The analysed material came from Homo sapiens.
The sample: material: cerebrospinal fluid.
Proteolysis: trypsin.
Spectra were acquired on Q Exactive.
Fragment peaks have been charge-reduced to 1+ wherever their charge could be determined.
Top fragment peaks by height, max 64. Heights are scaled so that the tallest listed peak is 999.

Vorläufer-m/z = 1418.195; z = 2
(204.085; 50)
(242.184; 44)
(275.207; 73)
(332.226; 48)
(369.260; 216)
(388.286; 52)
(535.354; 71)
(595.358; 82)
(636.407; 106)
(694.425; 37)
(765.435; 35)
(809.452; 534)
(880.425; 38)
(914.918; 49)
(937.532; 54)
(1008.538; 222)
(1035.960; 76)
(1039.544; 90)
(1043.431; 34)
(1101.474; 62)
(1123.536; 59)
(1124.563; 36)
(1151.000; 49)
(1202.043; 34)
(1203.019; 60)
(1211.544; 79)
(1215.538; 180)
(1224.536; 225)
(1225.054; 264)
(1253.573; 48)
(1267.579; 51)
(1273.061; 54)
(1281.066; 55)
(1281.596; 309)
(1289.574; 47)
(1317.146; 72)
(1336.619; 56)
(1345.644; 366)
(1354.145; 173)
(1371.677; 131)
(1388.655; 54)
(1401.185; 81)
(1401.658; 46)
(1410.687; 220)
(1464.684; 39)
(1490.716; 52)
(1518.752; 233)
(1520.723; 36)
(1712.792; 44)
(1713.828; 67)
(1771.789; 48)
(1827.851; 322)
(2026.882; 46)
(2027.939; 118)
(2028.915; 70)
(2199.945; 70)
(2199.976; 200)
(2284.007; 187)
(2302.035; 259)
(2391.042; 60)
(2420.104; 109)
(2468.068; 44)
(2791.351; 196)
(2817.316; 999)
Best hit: LVRPEVDVMC(+57.02)TAFH(+57.02)DNEETFLKK (confidence 55%); alternatively LVRPEVDVMC(+57.02)TAFHD(+57.02)NEETFLKK (confidence 20%)
Neutral mass: 2834.375 Da
Peak identities (top candidate):
242.184  internal LK
275.207  y2
369.260  b3
388.286  y3
535.354  y4
595.358  b5
636.407  y5
694.425  b6
765.435  y6
809.452  b7
1008.538  y8
1035.960  b17^2+
1039.544  b9
1151.000  b19^2+
1215.538  b20-H2O^2+
1224.536  b20^2+
1225.054  y20-H2O^2+
1336.619  b22-NH3^2+
1371.677  b12
1464.684  y11
1518.752  b13
1712.792  b14
1827.851  b15
2199.976  b18
2284.007  b19-NH3